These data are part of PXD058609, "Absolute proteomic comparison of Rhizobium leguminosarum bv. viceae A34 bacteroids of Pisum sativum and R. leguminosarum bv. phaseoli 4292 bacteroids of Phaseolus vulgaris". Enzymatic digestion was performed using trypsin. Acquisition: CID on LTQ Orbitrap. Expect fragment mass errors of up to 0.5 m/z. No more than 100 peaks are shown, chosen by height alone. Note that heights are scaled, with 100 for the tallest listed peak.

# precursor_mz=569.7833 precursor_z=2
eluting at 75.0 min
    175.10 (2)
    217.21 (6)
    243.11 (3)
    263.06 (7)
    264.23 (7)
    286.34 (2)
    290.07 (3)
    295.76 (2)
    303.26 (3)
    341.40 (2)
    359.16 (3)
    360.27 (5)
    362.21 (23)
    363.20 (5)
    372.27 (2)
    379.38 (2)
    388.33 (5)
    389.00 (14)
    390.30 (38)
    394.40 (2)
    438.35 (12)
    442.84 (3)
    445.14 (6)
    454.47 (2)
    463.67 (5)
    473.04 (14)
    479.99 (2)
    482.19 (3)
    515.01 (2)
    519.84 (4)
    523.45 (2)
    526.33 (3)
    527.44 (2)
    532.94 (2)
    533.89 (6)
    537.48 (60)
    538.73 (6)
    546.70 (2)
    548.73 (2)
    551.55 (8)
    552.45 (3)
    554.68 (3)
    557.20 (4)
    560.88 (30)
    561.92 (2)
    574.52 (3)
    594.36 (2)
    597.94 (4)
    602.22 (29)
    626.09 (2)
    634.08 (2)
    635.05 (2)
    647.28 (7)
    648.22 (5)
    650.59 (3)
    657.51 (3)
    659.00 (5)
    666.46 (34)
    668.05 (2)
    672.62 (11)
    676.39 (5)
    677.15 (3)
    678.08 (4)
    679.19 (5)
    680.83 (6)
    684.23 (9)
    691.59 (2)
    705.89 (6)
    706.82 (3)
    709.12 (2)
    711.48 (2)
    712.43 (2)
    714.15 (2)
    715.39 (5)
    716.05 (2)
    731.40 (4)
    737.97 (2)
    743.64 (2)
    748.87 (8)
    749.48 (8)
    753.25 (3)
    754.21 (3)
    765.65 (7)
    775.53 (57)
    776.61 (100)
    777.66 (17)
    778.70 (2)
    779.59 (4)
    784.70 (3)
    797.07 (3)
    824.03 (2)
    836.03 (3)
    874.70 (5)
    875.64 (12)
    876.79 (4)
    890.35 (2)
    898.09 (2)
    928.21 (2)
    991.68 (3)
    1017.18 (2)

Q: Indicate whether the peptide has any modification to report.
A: Yes, it has cyclisation to pyroglutamate on the N-terminus.

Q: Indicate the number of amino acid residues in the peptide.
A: Peptide length = 9 residues.

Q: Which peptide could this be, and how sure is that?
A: [Gln->pyro-Glu]-QTFLEFSQR 0.99

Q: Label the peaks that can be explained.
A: y1 = 175.10, y2 = 303.26, b3 = 360.27, y3-H2O = 372.27, y3 = 390.30, b4 = 473.04, y4 = 537.48, precursor-H2O²⁺ = 560.88, b5 = 602.22, y5 = 666.46, b6-H2O = 731.40, b6 = 749.48, y6 = 779.59

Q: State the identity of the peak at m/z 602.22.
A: Peak m/z 602.22 -> b5: the first 5 residues (QTFLE), charge 1+.

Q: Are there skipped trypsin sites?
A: Missed sites: 0.